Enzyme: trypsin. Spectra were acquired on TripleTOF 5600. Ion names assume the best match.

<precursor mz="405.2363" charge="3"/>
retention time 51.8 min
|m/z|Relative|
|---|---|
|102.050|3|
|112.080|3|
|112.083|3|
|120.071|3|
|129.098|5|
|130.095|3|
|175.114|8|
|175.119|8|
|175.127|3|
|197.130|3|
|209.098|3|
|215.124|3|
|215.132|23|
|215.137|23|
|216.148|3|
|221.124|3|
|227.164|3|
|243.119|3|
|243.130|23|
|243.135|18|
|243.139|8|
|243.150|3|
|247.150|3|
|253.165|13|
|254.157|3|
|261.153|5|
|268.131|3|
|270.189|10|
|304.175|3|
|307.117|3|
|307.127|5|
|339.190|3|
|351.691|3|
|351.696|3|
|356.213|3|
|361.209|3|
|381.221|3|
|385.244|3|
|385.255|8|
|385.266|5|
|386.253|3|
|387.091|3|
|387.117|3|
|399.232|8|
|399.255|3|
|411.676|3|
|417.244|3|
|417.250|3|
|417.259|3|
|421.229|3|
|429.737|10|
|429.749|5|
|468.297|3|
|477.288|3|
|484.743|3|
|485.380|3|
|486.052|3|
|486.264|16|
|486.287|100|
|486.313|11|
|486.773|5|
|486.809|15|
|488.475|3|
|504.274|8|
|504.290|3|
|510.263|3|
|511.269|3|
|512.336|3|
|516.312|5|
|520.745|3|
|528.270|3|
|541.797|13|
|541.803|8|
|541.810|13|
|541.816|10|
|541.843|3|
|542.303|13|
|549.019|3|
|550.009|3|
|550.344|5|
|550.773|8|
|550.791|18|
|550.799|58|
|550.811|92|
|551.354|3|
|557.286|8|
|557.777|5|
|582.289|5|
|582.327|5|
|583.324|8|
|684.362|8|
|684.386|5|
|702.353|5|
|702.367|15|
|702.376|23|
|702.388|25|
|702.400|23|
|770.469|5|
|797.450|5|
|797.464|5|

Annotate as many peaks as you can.
175.119: y1, 215.137: a2, 243.135: b2, 351.691: y6^2, 356.213: b3, 399.232: b7^2, 417.244: y3, 421.229: y7-NH3^2, 429.737: y7^2, 477.288: y8-H2O^2, 486.264: y4-H2O, 486.287: y8^2, 504.274: y4, 541.803: y9-H2O^2, 542.303: y9-NH3^2, 550.811: y9^2, 684.362: y6-H2O, 702.376: y6, 797.450: b7

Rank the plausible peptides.
IELRPTSIER (confidence 99%)

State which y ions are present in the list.
y1, y3, y4, y6, y7, y8 and y9.